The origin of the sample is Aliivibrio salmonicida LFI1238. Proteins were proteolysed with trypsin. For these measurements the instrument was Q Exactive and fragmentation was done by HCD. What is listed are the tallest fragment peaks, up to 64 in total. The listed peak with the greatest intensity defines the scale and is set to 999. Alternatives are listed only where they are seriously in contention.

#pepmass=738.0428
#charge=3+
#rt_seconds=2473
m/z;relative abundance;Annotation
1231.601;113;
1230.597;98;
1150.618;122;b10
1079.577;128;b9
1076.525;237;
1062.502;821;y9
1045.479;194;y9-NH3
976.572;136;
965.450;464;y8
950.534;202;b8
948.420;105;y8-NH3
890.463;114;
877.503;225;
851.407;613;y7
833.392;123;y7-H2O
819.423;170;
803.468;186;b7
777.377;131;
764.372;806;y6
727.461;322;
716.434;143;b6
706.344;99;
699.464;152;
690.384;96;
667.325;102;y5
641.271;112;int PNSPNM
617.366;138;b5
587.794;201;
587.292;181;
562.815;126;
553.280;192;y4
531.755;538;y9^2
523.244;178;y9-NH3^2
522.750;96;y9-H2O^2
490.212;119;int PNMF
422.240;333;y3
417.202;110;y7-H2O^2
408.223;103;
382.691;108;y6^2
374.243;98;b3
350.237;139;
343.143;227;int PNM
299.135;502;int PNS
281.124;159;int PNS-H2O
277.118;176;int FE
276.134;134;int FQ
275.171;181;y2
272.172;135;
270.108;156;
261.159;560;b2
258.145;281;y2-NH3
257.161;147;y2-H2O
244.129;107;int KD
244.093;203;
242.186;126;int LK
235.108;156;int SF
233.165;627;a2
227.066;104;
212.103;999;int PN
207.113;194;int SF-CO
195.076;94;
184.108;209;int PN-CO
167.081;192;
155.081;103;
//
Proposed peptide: IFLKDVSFEAPNSPNMFQK
Conf.: 99%
Alternative assignments: none close
Modifications: none | Molecular formula: C102H154N24O29S | Theoretical neutral mass: 2211.1034 Da | Cleavages seen: 15 of 18 | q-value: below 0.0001 | Organism: Aliivibrio salmonicida | Residues the ladder does not order: I1-F2, K4-D5, Q18-K19